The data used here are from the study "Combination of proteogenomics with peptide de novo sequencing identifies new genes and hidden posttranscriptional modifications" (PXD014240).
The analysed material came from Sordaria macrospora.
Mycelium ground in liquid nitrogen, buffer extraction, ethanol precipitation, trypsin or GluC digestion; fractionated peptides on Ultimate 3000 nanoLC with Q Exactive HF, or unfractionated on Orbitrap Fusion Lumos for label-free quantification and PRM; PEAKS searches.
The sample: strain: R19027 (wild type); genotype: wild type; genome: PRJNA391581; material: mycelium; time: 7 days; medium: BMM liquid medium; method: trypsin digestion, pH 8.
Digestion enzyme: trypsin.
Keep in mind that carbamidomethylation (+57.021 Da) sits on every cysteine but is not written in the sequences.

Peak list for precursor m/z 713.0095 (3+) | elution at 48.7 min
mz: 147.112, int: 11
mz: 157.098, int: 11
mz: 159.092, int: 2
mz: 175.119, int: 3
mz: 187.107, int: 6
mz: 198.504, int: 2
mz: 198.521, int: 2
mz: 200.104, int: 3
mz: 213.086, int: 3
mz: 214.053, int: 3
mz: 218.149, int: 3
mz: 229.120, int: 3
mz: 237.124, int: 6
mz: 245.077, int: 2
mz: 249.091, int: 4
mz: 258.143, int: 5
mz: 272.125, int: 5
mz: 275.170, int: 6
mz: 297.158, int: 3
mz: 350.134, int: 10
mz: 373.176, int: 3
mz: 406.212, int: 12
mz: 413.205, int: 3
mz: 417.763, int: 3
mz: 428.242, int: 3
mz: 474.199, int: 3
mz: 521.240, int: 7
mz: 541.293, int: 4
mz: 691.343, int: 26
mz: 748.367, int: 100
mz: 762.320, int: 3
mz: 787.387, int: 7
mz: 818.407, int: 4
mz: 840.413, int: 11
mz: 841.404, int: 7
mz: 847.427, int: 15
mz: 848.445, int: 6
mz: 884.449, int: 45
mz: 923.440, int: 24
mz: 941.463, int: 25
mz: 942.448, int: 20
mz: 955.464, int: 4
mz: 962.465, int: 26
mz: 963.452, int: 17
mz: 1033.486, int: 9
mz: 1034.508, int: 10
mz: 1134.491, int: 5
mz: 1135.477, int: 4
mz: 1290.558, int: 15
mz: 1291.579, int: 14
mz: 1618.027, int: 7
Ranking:
1. GVDEKPDVTYADVGGLDMQK - confident
Chemical formula: C91H145N23O34S
Mass error: +1.0 ppm
Intensity explained: 59%
Species: Sordaria macrospora
Observed mass: 2136.007 Da
Peaks accounted for: 147.112 is y1 | 157.098 is b2 | 213.086 is internal PD | 229.120 is internal LD | 245.077 is internal DE | 258.143 is y2-NH3 | 272.125 is b3 | 275.170 is y2 | 350.134 is internal YAD | 373.176 is internal DEK | 406.212 is y3 | 413.205 is internal PDVT | 521.240 is y4 | 691.343 is y6 | 748.367 is y7 | 840.413 is b8 | 847.427 is y8 | 923.440 is b9-H2O | 941.463 is b9 | 962.465 is y9 | 1033.486 is y10